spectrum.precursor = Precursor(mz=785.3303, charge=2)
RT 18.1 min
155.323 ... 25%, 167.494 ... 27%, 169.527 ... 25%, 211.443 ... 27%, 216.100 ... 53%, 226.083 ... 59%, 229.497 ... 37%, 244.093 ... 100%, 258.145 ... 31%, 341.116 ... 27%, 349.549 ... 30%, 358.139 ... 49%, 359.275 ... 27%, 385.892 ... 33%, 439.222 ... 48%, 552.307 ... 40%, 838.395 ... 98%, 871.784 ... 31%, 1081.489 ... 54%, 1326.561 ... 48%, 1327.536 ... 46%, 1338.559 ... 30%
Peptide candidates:
* NENMNEGNDIYEK | 99%
Modifications: none | Elemental formula: C63H96N18O27S | Calculated mass: 1568.6413 Da | Backbone bonds with an ion: 6 of 12 | Precursor neutral mass: 1568.646 Da
Ion assignments:
216.100 a2
226.083 b2-H2O
244.093 b2
258.145 y2-H2O
341.116 b3-NH3
358.139 b3
439.222 y3
552.307 y4
838.395 y7
1081.489 y9
1326.561 y11

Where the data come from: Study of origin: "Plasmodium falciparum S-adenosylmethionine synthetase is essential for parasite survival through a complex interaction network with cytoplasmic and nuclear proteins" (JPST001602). Sample details: organism: Plasmodium falciparum; strain: NF54; extract: streptavidin pull-down of biotinylated proteins; method: nanoLC-MS/MS Orbitrap Exploris 480 DDA positive mode. The proteins underwent trypsin digestion. Method used for fragmentation: HCD.